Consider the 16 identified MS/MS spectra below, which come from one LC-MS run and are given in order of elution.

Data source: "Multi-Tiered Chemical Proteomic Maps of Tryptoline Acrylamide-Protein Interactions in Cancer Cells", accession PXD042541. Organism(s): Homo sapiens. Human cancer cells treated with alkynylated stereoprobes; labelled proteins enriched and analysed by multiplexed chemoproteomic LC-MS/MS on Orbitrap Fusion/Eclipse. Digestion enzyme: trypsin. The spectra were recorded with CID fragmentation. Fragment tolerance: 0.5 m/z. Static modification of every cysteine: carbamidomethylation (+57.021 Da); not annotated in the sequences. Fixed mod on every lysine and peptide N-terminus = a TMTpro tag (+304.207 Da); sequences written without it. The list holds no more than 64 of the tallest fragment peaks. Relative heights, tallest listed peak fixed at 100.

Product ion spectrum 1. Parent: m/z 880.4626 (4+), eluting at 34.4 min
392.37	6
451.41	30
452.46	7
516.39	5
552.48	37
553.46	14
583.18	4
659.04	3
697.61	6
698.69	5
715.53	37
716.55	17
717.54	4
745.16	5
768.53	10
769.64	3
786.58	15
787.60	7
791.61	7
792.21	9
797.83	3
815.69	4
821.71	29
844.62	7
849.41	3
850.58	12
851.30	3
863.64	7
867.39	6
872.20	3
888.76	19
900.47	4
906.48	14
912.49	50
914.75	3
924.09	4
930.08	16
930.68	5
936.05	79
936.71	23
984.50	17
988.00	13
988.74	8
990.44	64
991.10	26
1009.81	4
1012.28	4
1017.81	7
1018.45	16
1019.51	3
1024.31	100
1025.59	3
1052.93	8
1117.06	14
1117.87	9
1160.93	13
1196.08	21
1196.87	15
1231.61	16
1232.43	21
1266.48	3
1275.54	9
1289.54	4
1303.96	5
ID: SPPSTGSTYGSSQKEESAASGGAAYTK
Certainty: good
Modified residues: only the fixed ones
Protein match: Thyroid hormone receptor-associated protein 3 (THRAP3, Q9Y2W1)
Explained peaks: 451.41 (y(1)); 552.48 (y(2)); 715.53 (y(3)); 786.58 (y(4)); 914.75 (y(6)); 392.37 (b(1)); 988.00 (b(14)++); 1117.06 (b(16)++); 1196.08 (b(18)++); 1231.61 (b(19)++); 768.53 (y(4)-H2O); 900.47 (b(7)-H2O); 452.46 (y(1) M+1); 553.46 (y(2) M+1); 716.55 (y(3) M+1); 769.64 (y(4)-H2O M+1); 787.60 (y(4) M+1)

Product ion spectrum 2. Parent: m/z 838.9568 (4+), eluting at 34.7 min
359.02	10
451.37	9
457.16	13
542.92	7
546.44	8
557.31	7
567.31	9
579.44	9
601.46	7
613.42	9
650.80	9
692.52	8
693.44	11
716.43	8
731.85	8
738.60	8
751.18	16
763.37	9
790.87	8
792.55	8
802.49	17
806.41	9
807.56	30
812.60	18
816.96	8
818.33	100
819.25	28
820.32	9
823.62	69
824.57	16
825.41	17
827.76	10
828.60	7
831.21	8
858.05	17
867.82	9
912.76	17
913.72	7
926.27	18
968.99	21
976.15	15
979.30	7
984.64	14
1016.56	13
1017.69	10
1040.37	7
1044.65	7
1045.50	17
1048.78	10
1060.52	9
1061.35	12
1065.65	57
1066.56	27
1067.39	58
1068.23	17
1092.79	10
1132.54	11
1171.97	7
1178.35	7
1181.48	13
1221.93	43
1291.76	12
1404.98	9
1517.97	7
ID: VCQASQLQGQKEESCVPVHQK
Certainty: good
Modified residues: only the fixed ones
Protein match: A-kinase anchor protein 1, mitochondrial (AKAP1, Q92667)
Explained peaks: 451.37 (y(1)); 579.44 (y(2)); 716.43 (y(3)); 359.02 (y(3)++); 912.76 (y(5)); 1067.39 (y(13)++); 792.55 (y(15)+++); 692.52 (b(3)); 763.37 (b(4)); 913.72 (y(5) M+1)

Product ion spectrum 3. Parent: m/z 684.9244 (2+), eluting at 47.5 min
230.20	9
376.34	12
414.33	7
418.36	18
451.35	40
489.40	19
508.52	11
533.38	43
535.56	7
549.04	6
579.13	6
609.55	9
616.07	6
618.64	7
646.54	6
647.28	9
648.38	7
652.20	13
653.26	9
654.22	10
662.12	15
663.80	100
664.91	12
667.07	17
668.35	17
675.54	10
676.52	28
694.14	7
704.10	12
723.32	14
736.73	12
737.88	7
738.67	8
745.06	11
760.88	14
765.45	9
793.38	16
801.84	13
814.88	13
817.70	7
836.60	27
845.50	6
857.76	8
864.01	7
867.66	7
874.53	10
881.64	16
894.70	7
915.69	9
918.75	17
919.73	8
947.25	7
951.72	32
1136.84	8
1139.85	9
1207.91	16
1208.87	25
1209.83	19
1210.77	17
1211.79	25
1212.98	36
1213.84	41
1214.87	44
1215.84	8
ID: IDLNTGK
Certainty: firm
Modified residues: only the fixed ones
Protein match: DNA polymerase alpha catalytic subunit (POLA1, P09884)
Explained peaks: 451.35 (y(1)); 508.52 (y(2)); 609.55 (y(3)); 723.32 (y(4)); 836.60 (y(5)); 951.72 (y(6)); 418.36 (b(1)); 533.38 (b(2)); 646.54 (b(3)); 918.75 (b(6)); 618.64 (a(3)); 919.73 (b(6) M+1)

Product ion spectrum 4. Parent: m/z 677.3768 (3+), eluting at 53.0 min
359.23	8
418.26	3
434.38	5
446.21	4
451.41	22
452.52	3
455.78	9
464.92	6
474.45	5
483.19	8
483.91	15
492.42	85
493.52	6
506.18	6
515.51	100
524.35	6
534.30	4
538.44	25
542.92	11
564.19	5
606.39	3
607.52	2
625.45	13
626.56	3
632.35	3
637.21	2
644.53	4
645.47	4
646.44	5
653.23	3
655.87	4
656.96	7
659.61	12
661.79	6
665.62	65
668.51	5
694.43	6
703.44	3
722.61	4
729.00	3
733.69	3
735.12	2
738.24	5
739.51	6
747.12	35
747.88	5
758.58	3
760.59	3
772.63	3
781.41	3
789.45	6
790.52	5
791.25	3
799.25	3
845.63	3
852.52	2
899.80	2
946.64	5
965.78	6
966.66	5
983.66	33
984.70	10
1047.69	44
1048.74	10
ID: EPINSTTPFNSSK
Certainty: firm
Modified residues: only the fixed ones
Protein match: Protein ELYS (AHCTF1, Q8WYP5)
Explained peaks: 451.41 (y(1)); 538.44 (y(2)); 625.45 (y(3)); 739.51 (y(4)); 983.66 (y(6)); 492.42 (y(6)++); 542.92 (y(7)++); 644.53 (b(3)); 758.58 (b(4)); 845.63 (b(5)); 946.64 (b(6)); 1047.69 (b(7)); 646.44 (b(9)++); 747.12 (b(11)++); 515.51 (b(7)-H2O++); 452.52 (y(1) M+1); 984.70 (y(6) M+1); 1048.74 (b(7) M+1)

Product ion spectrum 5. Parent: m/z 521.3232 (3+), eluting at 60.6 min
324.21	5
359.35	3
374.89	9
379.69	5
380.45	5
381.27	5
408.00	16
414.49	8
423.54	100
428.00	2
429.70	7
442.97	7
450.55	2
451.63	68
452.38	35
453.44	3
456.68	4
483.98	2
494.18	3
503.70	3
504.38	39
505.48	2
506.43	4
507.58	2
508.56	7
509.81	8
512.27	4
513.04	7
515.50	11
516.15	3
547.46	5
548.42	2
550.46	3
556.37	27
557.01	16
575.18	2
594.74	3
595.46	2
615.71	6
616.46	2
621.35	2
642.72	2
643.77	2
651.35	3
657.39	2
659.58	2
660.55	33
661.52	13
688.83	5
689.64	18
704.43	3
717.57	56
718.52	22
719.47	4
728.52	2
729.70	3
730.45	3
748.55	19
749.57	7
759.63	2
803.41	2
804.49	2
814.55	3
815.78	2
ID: ELLGPPEAK
Certainty: firm
Modified residues: only the fixed ones
Protein match: Kinesin-like protein KIF22 (KIF22, Q14807)
Explained peaks: 748.55 (y(4)); 374.89 (y(4)++); 423.54 (y(5)++); 508.56 (y(7)++); 547.46 (b(2)); 660.55 (b(3)); 717.57 (b(4)); 814.55 (b(5)); 408.00 (b(5)++); 504.38 (y(2)-H2O); 451.63 (y(6)++ or y(1)); 515.50 (p-H2O+++); 548.42 (b(2) M+1); 661.52 (b(3) M+1); 718.52 (b(4) M+1); 749.57 (y(4) M+1)

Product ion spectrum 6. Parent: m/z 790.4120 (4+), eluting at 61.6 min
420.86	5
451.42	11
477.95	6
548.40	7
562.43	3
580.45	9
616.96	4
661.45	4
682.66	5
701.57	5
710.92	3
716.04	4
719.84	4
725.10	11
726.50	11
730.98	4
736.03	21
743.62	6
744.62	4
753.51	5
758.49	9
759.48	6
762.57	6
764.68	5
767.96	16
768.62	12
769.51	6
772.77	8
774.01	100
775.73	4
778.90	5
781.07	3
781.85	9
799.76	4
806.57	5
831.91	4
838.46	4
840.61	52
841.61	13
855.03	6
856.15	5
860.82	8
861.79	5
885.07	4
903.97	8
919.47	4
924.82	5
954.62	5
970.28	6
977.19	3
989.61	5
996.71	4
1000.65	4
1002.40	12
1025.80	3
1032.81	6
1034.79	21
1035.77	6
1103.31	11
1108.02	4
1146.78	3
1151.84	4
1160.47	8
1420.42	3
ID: TVGFGTNNSEHITYLEHNPYEK
Certainty: firm
Modified residues: only the fixed ones
Protein match: Cell division cycle 5-like protein (CDC5L, Q99459)
Explained peaks: 451.42 (y(1)); 580.45 (y(2)); 743.62 (y(3)); 840.61 (y(4)); 954.62 (y(5)); 924.82 (y(12)++); 1032.81 (y(14)++); 1146.78 (y(16)++); 725.10 (b(11)++); 781.85 (b(12)++); 970.28 (b(15)++); 1034.79 (b(16)++); 1103.31 (b(17)++); 736.03 (b(17)+++); 1160.47 (b(18)++); 774.01 (b(18)+++); 726.50 (y(3)-NH3); 767.96 (b(18)-H2O+++); 841.61 (y(4) M+1)

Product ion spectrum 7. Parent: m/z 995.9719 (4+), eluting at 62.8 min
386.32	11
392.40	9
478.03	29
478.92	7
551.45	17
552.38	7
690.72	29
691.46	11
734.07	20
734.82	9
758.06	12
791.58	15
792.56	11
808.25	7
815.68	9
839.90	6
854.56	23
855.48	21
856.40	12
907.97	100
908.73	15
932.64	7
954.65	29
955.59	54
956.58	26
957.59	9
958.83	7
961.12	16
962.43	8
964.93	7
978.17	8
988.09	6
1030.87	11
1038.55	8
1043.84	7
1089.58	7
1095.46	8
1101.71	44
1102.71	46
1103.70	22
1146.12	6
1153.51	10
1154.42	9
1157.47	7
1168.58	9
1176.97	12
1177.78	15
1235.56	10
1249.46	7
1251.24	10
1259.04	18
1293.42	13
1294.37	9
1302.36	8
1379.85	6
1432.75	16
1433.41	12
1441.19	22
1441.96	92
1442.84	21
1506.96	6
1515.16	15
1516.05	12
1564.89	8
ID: SPSSQYFPSNNYQQQQYYSPQAQTPDQQPNR
Certainty: good
Modified residues: only the fixed ones
Protein match: SLAIN motif-containing protein 1 (SLAIN1, Q8ND83)
Explained peaks: 386.32 (y(3)); 854.56 (y(7)); 955.59 (y(8)); 1379.85 (y(12)); 690.72 (y(12)++); 734.07 (y(13)++); 815.68 (y(14)++); 961.12 (y(16)++); 1153.51 (y(19)++); 392.40 (b(1)); 791.58 (b(5)); 954.65 (b(6)); 1101.71 (b(7)); 551.45 (b(7)++); 1095.46 (b(16)++); 1176.97 (b(17)++); 956.58 (y(8) M+1)

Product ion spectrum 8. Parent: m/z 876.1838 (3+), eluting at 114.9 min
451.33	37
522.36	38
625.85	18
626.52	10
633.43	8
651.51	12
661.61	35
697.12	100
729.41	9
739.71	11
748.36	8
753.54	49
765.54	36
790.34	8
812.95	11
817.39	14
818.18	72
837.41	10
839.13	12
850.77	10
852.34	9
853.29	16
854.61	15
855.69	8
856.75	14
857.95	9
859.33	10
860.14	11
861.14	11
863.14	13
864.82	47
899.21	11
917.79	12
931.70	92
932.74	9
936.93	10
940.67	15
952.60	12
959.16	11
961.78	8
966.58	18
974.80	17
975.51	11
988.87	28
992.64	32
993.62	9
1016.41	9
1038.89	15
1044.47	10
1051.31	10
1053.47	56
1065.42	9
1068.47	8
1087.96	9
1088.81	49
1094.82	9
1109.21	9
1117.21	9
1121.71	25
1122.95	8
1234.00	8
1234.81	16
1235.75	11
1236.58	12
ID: KAEALEAAIENLNEAK
Certainty: firm
Modified residues: only the fixed ones
Protein match: Anaphase-promoting complex subunit 5 (ANAPC5, Q9UJX4)
Explained peaks: 451.33 (y(1)); 522.36 (y(2)); 651.51 (y(3)); 765.54 (y(4)); 992.64 (y(6)); 1121.71 (y(7)); 1234.81 (y(8)); 661.61 (b(7)++); 697.12 (b(8)++); 818.18 (b(10)++); 931.70 (b(12)++); 988.87 (b(13)++); 1053.47 (b(14)++); 1088.81 (b(15)++); 633.43 (y(3)-H2O); 753.54 (y(11)++ or b(9)++); 993.62 (y(6) M+1); 1235.75 (y(8) M+1)

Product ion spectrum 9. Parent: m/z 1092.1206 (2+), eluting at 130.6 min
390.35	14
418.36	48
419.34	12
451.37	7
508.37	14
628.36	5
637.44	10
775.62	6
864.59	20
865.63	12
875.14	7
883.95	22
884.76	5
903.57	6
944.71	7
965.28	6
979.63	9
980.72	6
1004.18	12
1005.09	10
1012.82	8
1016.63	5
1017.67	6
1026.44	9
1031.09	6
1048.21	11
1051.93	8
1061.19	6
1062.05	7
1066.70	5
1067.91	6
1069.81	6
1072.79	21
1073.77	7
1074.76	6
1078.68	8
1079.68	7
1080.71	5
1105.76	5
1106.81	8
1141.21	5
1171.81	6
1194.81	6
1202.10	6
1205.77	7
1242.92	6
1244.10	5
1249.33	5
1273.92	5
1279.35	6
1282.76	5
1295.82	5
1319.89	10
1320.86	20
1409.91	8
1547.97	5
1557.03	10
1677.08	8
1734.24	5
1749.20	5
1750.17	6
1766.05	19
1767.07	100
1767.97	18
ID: IPLFNTDVDNLEGK
Certainty: firm
Modified residues: only the fixed ones
Protein match: Pseudouridylate synthase 7 homolog (PUS7, Q96PZ0)
Explained peaks: 451.37 (y(1)); 508.37 (y(2)); 637.44 (y(3)); 864.59 (y(5)); 979.63 (y(6)); 1078.68 (y(7)); 1766.05 (y(13)); 883.95 (y(13)++); 418.36 (b(1)); 628.36 (b(3)); 775.62 (b(4)); 1105.76 (b(7)); 1319.89 (b(9)); 390.35 (a(1)); 419.34 (b(1) M+1); 865.63 (y(5) M+1); 980.72 (y(6) M+1)

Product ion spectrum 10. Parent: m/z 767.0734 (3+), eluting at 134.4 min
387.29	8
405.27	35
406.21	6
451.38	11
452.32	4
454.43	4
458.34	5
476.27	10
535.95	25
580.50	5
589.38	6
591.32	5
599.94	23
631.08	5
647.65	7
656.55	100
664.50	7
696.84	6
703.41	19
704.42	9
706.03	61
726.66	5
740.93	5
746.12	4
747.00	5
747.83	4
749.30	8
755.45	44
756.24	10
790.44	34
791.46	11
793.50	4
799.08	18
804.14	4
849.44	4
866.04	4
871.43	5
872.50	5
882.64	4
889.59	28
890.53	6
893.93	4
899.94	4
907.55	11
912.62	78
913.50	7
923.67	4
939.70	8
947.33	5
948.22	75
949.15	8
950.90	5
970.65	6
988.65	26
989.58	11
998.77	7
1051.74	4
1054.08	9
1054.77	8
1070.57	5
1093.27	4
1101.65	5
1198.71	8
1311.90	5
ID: DLMENYQIVVSNLATER
Certainty: firm
Modified residues: only the fixed ones
Protein match: Unconventional myosin-IXb (MYO9B, Q13459)
Explained peaks: 405.27 (y(3)); 476.27 (y(4)); 589.38 (y(5)); 703.41 (y(6)); 790.44 (y(7)); 889.59 (y(8)); 988.65 (y(9)); 1101.65 (y(10)); 664.50 (b(3)); 793.50 (b(4)); 907.55 (b(5)); 1070.57 (b(6)); 535.95 (b(6)++); 1198.71 (b(7)); 599.94 (b(7)++); 656.55 (b(8)++); 706.03 (b(9)++); 755.45 (b(10)++); 799.08 (b(11)++); 912.62 (b(13)++); 948.22 (b(14)++); 998.77 (b(15)++); 387.29 (y(3)-H2O); 458.34 (y(4)-H2O); 872.50 (y(8)-NH3); 1054.08 (b(16)-H2O++); 406.21 (y(3) M+1); 704.42 (y(6) M+1); 791.46 (y(7) M+1); 989.58 (y(9) M+1)

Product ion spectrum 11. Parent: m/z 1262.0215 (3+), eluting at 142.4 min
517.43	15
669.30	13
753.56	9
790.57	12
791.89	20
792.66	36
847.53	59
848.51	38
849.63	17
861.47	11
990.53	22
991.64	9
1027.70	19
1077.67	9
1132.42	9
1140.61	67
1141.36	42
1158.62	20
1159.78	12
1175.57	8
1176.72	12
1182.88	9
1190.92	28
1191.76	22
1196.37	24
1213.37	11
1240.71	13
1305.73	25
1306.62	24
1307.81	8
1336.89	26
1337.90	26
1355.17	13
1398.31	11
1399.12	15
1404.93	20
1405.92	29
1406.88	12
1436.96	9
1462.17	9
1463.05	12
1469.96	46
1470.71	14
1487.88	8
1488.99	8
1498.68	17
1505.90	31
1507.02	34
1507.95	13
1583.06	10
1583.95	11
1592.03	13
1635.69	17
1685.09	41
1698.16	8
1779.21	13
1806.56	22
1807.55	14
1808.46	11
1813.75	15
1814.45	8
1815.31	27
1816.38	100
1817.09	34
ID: IVSGEAESVEVTPENLQDFVGKPVFTVER
Certainty: good
Modified residues: only the fixed ones
Protein match: Lon protease homolog, mitochondrial (LONP1, P36776)
Explained peaks: 847.53 (y(7)); 1336.89 (y(9)); 1583.06 (y(11)); 1698.16 (y(12)); 1140.61 (y(17)++); 1190.92 (y(18)++); 517.43 (b(2)); 790.57 (b(5)); 861.47 (b(6)); 990.53 (b(7)); 1077.67 (b(8)); 1176.72 (b(9)); 1305.73 (b(10)); 1404.93 (b(11)); 1505.90 (b(12)); 1175.57 (b(19)++); 1158.62 (b(9)-H2O); 1487.88 (b(12)-H2O); 848.51 (y(7) M+1); 991.64 (b(7) M+1); 1159.78 (b(9)-H2O M+1); 1306.62 (b(10) M+1); 1337.90 (y(9) M+1); 1507.02 (b(12) M+1); 1583.95 (y(11) M+1)

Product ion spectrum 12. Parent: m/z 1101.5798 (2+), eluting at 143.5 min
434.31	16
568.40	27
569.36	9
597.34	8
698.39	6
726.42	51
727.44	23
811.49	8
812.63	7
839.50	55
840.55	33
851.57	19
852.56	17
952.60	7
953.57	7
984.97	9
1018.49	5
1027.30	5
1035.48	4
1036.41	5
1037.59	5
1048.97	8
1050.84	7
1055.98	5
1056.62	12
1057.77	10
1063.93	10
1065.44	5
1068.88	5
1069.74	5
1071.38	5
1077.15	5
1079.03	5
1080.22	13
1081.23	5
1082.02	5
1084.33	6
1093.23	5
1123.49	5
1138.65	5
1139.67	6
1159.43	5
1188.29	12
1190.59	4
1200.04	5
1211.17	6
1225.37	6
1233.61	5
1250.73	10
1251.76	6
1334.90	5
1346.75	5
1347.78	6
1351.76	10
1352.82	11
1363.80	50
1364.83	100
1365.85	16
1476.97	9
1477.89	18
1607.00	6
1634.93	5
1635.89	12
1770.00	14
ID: EYEIPSNLTPADVFFR
Certainty: firm
Modified residues: only the fixed ones
Protein match: Nuclear pore complex protein Nup133 (NUP133, Q8WUM0)
Explained peaks: 568.40 (y(4)); 851.57 (y(7)); 952.60 (y(8)); 1363.80 (y(12)); 1476.97 (y(13)); 434.31 (b(1)); 597.34 (b(2)); 726.42 (b(3)); 839.50 (b(4)); 1250.73 (b(8)); 1351.76 (b(9)); 1634.93 (b(12)); 1346.75 (y(12)-NH3); 1233.61 (b(8)-NH3); 698.39 (a(3)); 811.49 (a(4)); 727.44 (b(3) M+1); 840.55 (b(4) M+1); 1251.76 (b(8) M+1)

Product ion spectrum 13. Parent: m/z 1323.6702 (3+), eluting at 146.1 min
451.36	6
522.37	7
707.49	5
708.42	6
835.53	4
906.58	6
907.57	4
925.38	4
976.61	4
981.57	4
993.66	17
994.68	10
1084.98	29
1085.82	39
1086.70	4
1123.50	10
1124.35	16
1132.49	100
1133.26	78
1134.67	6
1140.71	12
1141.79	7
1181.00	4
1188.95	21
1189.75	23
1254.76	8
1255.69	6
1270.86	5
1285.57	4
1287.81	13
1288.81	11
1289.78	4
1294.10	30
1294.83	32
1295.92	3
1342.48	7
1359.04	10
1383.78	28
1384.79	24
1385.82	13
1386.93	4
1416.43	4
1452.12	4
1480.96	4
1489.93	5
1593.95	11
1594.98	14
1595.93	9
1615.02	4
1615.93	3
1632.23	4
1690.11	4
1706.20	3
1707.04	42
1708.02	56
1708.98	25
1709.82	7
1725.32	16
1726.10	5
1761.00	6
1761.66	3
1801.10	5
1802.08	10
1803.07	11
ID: QFQGTDSGEEPLLPTSESFGGNVFFSAQNAAK
Certainty: firm
Modified residues: only the fixed ones
Protein match: Proliferation marker protein Ki-67 (MKI67, P46013)
Explained peaks: 451.36 (y(1)); 522.37 (y(2)); 707.49 (y(4)); 835.53 (y(5)); 906.58 (y(6)); 993.66 (y(7)); 1140.71 (y(8)); 1287.81 (y(9)); 1615.02 (y(13)); 1132.49 (y(19)++); 1188.95 (y(20)++); 1294.10 (y(22)++); 708.42 (b(3)); 981.57 (b(6)); 1254.76 (b(9)); 1383.78 (b(10)); 1593.95 (b(12)); 1707.04 (b(13)); 976.61 (y(7)-NH3); 1270.86 (y(9)-NH3); 907.57 (y(6) M+1); 994.68 (y(7) M+1); 1141.79 (y(8) M+1); 1255.69 (b(9) M+1); 1288.81 (y(9) M+1); 1384.79 (b(10) M+1); 1615.93 (y(13) M+1); 1708.02 (b(13) M+1)

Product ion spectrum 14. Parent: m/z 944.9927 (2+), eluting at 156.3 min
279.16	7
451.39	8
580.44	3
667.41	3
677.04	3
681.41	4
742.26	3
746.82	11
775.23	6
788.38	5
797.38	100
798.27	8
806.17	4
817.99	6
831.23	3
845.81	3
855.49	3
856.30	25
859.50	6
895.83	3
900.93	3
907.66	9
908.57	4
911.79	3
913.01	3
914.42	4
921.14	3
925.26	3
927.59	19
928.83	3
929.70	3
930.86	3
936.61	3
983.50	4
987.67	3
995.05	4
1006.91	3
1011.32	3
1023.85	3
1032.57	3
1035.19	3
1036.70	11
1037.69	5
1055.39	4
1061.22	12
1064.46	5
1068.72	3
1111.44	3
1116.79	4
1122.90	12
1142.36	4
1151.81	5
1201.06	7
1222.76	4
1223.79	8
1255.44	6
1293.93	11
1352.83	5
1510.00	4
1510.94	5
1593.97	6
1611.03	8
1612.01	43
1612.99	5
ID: VQYLVEWEGTTPY
Certainty: good
Modified residues: only the fixed ones
Protein match: PHD finger protein 19 (PHF19, Q5T6S3)
Explained peaks: 279.16 (y(2)); 907.66 (b(5)); 1036.70 (b(6)); 1222.76 (b(7)); 1510.00 (b(10)); 1611.03 (b(11)); 1593.97 (b(11)-NH3); 908.57 (b(5) M+1); 1037.69 (b(6) M+1)

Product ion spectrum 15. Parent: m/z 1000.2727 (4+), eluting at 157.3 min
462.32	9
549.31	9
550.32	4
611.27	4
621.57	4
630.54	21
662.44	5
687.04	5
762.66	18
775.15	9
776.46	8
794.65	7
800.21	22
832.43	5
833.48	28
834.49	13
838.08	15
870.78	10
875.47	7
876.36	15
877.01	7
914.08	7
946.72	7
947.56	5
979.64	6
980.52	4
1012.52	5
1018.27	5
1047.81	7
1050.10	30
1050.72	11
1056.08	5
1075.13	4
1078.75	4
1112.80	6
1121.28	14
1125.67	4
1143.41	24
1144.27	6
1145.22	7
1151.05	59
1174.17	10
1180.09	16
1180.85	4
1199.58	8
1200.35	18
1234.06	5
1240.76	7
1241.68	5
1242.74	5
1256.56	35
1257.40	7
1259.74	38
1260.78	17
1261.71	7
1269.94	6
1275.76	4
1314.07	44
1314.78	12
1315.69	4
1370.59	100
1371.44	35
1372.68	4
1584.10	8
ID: EIGNCTQITNLDLQHNELLDLPDTIGNLSSLSR
Certainty: good
Modified residues: only the fixed ones
Protein match: Leucine-rich repeat protein SHOC-2 (SHOC2, Q9UQ13)
Explained peaks: 462.32 (y(4)); 549.31 (y(5)); 662.44 (y(6)); 776.46 (y(7)); 833.48 (y(8)); 946.72 (y(9)); 1259.74 (y(12)); 630.54 (y(12)++); 687.04 (y(13)++); 775.15 (b(11)++); 1078.75 (b(16)++); 1143.41 (b(17)++); 1199.58 (b(18)++); 1256.56 (b(19)++); 1314.07 (b(20)++); 1370.59 (b(21)++); 1242.74 (y(12)-NH3); 550.32 (y(5) M+1); 834.49 (y(8) M+1); 947.56 (y(9) M+1); 1260.78 (y(12) M+1)

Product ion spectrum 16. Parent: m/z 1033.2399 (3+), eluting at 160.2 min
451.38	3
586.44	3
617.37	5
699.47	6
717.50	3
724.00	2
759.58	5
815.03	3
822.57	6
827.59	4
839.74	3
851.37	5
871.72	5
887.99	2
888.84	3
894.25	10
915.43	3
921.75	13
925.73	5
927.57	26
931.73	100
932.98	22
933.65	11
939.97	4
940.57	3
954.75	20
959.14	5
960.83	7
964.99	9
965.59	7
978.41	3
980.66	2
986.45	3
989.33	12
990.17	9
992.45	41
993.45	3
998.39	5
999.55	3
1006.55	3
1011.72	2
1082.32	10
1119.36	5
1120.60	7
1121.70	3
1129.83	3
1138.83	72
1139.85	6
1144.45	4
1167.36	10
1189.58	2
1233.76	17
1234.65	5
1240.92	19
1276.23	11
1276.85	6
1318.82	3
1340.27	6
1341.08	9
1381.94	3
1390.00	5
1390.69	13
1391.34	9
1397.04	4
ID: LASGVEGSDIPDDGKLIGFAQLSIS
Certainty: good
Modified residues: only the fixed ones
Protein match: Serine/threonine-protein kinase OSR1 (OXSR1, O95747)
Explained peaks: 822.57 (y(8)); 1119.36 (y(19)++); 1341.08 (y(24)++); 1120.60 (b(9)); 1233.76 (b(10)); 1082.32 (b(16)++); 1138.83 (b(17)++); 1167.36 (b(18)++); 1240.92 (b(19)++); 1276.23 (b(20)++); 1340.27 (b(21)++); 1397.04 (b(22)++); 1121.70 (b(9) M+1); 1234.65 (b(10) M+1)